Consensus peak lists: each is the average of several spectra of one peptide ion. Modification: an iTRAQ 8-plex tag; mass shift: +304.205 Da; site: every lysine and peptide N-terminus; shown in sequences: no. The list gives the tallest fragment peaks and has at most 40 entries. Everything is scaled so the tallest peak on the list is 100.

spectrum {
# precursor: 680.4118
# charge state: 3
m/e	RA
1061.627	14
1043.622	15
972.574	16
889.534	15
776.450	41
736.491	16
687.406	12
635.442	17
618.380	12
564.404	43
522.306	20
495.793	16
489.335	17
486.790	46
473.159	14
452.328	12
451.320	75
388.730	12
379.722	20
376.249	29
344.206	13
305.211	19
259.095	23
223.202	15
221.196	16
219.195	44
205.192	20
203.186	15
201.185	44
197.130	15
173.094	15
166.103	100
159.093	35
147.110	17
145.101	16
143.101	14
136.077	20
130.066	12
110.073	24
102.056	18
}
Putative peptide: AIESALTALETALK
ID confidence: high, 99%
Competing matches: nothing close
Mods: only the fixed ones | Formula: C77[13C]14H159N21[15N]2O28 | Matched intensity: 37% | Backbone bonds with an ion: 10 of 13 | Protein's organism: Escherichia coli
Peaks accounted for: y1 +K 451.320; y2 +L 564.404; y3 +A 635.442; y4 +T 736.491; b1 +A 376.249; b2 +I 489.335; b3 +E 618.380; b5 +SA 776.450; b6 +L 889.534; b8 +TA 1061.627; b4-H2O 687.406; b7-H2O 972.574; imm. E 102.056; cleaved tag 305.211; y1 13C 452.328

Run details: The specimen is from Escherichia coli. Peptide fragmentation: HCD.